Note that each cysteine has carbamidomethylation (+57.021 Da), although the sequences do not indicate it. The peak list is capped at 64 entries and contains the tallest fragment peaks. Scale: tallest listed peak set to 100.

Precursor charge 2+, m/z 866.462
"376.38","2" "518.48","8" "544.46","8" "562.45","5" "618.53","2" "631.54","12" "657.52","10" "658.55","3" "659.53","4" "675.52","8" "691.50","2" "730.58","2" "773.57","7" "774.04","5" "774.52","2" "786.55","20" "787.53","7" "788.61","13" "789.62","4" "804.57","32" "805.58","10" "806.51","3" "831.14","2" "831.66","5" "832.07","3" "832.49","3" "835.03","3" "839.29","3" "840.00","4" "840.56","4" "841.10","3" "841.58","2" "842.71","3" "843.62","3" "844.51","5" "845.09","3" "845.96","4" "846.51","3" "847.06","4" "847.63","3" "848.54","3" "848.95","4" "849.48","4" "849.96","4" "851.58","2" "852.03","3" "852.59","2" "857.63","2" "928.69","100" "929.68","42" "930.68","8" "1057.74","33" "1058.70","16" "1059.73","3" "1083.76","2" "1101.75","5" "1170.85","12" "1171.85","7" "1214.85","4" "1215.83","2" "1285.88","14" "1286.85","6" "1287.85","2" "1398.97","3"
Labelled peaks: none
ID: unidentified
Measured neutral mass: 1730.909 Da

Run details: Conditions of this sample: organism: marine plankton community; material: particulate biomass on filter; setting: 300 m depth; station: 5. The peptides come from proteins digested with trypsin. Which instrument? Orbitrap Fusion. Fragment masses are of low resolution, good to about 0.5 m/z.